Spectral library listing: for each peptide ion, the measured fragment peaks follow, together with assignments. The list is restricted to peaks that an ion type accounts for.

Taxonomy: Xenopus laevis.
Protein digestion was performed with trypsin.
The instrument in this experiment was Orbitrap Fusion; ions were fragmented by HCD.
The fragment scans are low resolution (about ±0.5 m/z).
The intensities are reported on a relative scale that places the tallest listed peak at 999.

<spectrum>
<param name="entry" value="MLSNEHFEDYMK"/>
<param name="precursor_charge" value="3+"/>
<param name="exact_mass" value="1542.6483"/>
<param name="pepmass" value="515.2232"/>
<productMz>129.0 136.0 147.0 217.1 245.0 260.2 343.2 441.2 650.5 685.3 707.0 832.3 859.3 969.4 970.3 1212.4 1266.5</productMz>
<i>999 798 662 669 286 287 138 205 455 171 390 166 164 122 76 54 44</i>
<ion>"y1-H2O" "Y immonium" "y1" "a2" "b2" "y2-H2O" "y5 2+" "y3" "y10 2+" "y5" "y11 2+" "y6" "b7" "y7" "y7 M+1" "y9" "b10"</ion>
</spectrum>
Posterior probability: 0.99

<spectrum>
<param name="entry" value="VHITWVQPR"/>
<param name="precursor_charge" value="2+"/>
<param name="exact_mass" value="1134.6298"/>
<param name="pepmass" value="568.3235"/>
<productMz>159.0 175.1 209.1 237.0 350.1 351.1 400.2 451.3 499.2 518.9 685.2 786.3 787.3 899.4 900.4</productMz>
<i>192 443 161 999 299 96 95 131 115 312 208 897 523 828 601</i>
<ion>"W immonium" "y1" "a2" "b2" "b3" "b3 M+1" "y3" "b4" "y4" "y8 2+" "y5" "y6" "y6 M+1" "y7" "y7 M+1"</ion>
</spectrum>
Posterior probability: 0.99

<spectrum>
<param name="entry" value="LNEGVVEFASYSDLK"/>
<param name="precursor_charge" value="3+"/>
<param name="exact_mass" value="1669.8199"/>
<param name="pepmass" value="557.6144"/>
<productMz>120.2 129.1 136.1 147.1 260.2 383.1 392.3 397.2 456.9 462.2 485.2 495.3 496.4 513.4 625.2 626.1 706.1 712.3 713.3 741.2 783.3 930.4 931.4 1041.5</productMz>
<i>620 701 560 472 548 185 200 324 225 389 242 268 297 329 509 204 207 999 343 257 536 408 96 71</i>
<ion>"F immonium" "y1-H2O" "Y immonium" "y1" "y2" "y7-H2O 2+" "y7 2+" "b4-NH3" "y8-H2O 2+" "y4" "a5" "b5-H2O" "b5-NH3" "b5" "y5" "y5 M+1" "b13 2+" "y6" "y6 M+1" "b7" "y7" "y8" "y8 M+1" "y9-H2O"</ion>
</spectrum>
Posterior probability: 0.98

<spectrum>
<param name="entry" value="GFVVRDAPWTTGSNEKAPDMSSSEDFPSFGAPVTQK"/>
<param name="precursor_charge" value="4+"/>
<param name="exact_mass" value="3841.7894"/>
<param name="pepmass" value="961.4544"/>
<productMz>258.1 304.2 376.1 516.4 572.2 573.2 589.8 643.4 656.1 700.4 701.3 745.3 746.4 847.4 909.2 934.4 957.5 1015.1 1031.4 1032.4 1124.1 1129.5 1130.5 1324.2 1333.2 1406.7</productMz>
<i>74 97 159 709 526 103 109 71 77 297 86 274 117 221 363 288 152 249 999 504 130 117 90 77 613 166</i>
<ion>"y2-NH3" "b3" "y3" "y10 2+" "y5" "y5 M+1" "y11 2+" "y6" "b6-H2O" "y7" "y7 M+1" "b7" "b7 M+1" "y8" "b17 2+" "y9" "b18 2+" "b19 2+" "y10" "y10 M+1" "b21 2+" "b10" "b10 M+1" "b25-H2O 2+" "b25 2+" "b26 2+"</ion>
</spectrum>
Posterior probability: 0.99

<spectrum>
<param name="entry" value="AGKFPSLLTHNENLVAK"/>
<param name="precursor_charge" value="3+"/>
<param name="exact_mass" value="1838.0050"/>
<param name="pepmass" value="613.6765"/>
<productMz>147.0 218.1 257.1 317.3 376.2 386.1 404.1 405.2 462.7 484.2 504.2 513.2 570.0 626.3 709.3 718.5 787.3 792.4 915.4 924.5 925.4 1025.4 1026.5 1138.5 1139.5 1338.7</productMz>
<i>238 393 205 115 93 164 560 128 72 78 140 121 141 133 193 999 207 284 64 164 101 282 83 115 62 49</i>
<ion>"y1" "y2" "b3" "y3" "a4" "b4-H2O" "b4" "b4 M+1" "y8 2+" "b5-NH3" "y9-H2O 2+" "y9 2+" "y10 2+" "y11 2+" "y13-H2O 2+" "y13 2+" "y7" "y14 2+" "b9" "y8" "y8 M+1" "y9" "y9 M+1" "y10" "y10 M+1" "y12"</ion>
</spectrum>
Posterior probability: 0.99

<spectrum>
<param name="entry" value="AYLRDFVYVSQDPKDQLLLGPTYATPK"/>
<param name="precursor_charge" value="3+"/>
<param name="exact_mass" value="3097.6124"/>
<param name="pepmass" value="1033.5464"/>
<productMz>129.1 136.1 147.1 226.1 244.2 345.2 755.8 777.3 821.6 834.3 835.3 865.4 866.4 899.7 947.5 948.4 963.6 1027.8 1028.5 1060.6 1127.4 1128.4 1133.2 1214.7 1298.0 1333.3 1342.5 1428.6 1457.5 1458.6</productMz>
<i>191 134 151 218 516 96 100 127 770 364 166 295 180 223 254 148 129 385 260 228 278 203 117 89 146 88 208 121 999 781</i>
<ion>"y1-H2O" "Y immonium" "y1" "y2-H2O" "y2" "y3" "b19 3+" "y7" "y15 2+" "y8" "y8 M+1" "b7" "b7 M+1" "b15 2+" "y9" "y9 M+1" "b16 2+" "parent-H2O 3+" "b8" "y10" "b9" "b9 M+1" "b19 2+" "b10" "y23 2+" "b23-H2O 2+" "b11 or b23 2+" "b25 2+" "b12" "b12 M+1"</ion>
</spectrum>
Posterior probability: 0.99